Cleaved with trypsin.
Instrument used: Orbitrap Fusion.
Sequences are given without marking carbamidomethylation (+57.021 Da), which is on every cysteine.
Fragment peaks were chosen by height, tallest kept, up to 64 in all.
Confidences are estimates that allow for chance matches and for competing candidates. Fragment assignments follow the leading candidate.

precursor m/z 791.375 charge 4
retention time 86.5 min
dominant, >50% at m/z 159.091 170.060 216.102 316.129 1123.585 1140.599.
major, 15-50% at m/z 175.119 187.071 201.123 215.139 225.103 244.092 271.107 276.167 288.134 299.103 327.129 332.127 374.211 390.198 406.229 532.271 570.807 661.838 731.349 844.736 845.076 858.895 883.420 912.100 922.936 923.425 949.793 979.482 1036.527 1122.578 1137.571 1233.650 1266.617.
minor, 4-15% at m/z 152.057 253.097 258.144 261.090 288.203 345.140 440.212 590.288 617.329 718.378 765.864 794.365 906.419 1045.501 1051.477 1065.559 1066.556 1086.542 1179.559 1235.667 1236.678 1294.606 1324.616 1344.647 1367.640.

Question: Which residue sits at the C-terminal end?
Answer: K (lysine).

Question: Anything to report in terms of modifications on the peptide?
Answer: Modifications to report: none.

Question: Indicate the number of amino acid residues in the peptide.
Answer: Number of residues: 28.

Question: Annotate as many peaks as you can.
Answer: b(2) (316.129), W immonium (159.091), a(2) (288.134), y(5) (532.271), y(25)+++ (912.100), y(8) (923.425), y(23)+++ iso1 (845.076), y(17)++ (979.482), y(15)++ (858.895), y(26)+++ (949.793), y(23)+++ (844.736), y(16)++ (922.936), y(23)++ (1266.617), y(3) (390.198), y(13)++ (765.864), y(9) (1051.477), y(7) (794.365), y(11) (1294.606), y(10) (1179.559), y(10)++ (590.288), y(19)++ (1086.542), y(25)++ (1367.640), y(2)-H2O (258.144)

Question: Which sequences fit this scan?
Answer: WEISDSGDTTLLKGEHVDKQEFDAANEK (99%)

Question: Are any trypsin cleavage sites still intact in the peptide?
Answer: 2; cleavage was missed after K13 and K19.